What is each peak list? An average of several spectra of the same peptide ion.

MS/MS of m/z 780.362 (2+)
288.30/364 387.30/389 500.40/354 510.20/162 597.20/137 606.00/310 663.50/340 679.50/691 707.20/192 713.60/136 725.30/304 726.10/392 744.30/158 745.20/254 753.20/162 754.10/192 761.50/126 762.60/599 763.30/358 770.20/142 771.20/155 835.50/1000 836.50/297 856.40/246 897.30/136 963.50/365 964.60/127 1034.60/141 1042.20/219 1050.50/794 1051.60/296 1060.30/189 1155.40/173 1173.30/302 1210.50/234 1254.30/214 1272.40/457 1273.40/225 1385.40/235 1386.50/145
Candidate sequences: {"DSFC(+57.02)SQGDYLVLR": 0.99}
Mods: carbamidomethylation on C4; Formula: C67H102N18O23S; Share of listed intensity explained: 74%; Protein: Cubilin (Cubn, O70244); Species: Rattus norvegicus; Residues whose order the peaks leave open: D1-S2, G7-D8
Peak annotations: 288.30 -> y2 | 387.30 -> y3 | 500.40 -> y4 | 663.50 -> y5 | 835.50 -> y7 | 963.50 -> y8 | 1050.50 -> y9 | 1210.50 -> y10 | 606.00 -> y10++ | 679.50 -> y11++ | 510.20 -> b4 | 597.20 -> b5 | 725.30 -> b6 | 897.30 -> b8 | 1060.30 -> b9 | 1173.30 -> b10 | 1272.40 -> b11 | 1385.40 -> b12 | 761.50 -> y6-NH3 | 707.20 -> b6-H2O | 1042.20 -> b9-H2O | 1155.40 -> b10-H2O | 771.20 -> prec-H2O++ | 836.50 -> y7 isotope | 964.60 -> y8 isotope | 1051.60 -> y9 isotope | 1273.40 -> b11 isotope | 1386.50 -> b12 isotope

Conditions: Material from Rattus norvegicus was analysed. Fragmentation type: CID. Fragment masses are of low resolution, good to about 0.5 m/z.